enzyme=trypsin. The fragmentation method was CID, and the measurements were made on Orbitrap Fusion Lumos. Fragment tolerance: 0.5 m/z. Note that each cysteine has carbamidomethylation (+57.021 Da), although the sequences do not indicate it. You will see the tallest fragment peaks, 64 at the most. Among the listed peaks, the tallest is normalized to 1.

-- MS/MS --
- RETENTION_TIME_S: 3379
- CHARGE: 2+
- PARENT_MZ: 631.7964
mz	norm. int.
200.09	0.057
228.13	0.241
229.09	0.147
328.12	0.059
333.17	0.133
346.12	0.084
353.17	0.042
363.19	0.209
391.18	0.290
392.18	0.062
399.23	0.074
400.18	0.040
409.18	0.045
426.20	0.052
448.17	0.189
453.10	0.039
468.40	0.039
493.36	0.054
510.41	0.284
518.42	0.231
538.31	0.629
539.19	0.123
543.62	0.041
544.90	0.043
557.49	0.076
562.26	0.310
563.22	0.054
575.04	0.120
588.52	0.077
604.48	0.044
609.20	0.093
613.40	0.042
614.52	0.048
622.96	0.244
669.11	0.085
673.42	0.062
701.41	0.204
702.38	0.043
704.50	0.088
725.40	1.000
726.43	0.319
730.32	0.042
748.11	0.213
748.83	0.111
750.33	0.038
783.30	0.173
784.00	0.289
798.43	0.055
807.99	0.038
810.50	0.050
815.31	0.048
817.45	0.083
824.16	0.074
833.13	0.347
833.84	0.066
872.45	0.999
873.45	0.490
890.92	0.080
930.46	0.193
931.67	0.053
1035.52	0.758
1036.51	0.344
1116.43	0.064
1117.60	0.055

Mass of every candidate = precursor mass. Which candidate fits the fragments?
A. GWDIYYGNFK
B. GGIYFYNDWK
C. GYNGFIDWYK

Option B. Series b and y, matched ions: 4 for A, 16 for B and 3 for C.

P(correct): 99%
Assignments: 333.17 = y2, 448.17 = y3, 562.26 = y4, 725.40 = y5, 872.45 = y6, 1035.52 = y7, 518.42 = y7^2, 575.04 = y8^2, 228.13 = b3, 391.18 = b4, 538.31 = b5, 701.41 = b6, 815.31 = b7, 930.46 = b8, 1116.43 = b9, 798.43 = b7-17, 200.09 = a3, 673.42 = a6, 363.19 = a4 or y5^2, 622.96 = precursor-18^2, 392.18 = b4 13C, 539.19 = b5 13C, 563.22 = y4 13C, 702.38 = b6 13C, 726.43 = y5 13C, 873.45 = y6 13C, 1036.51 = y7 13C, 1117.60 = b9 13C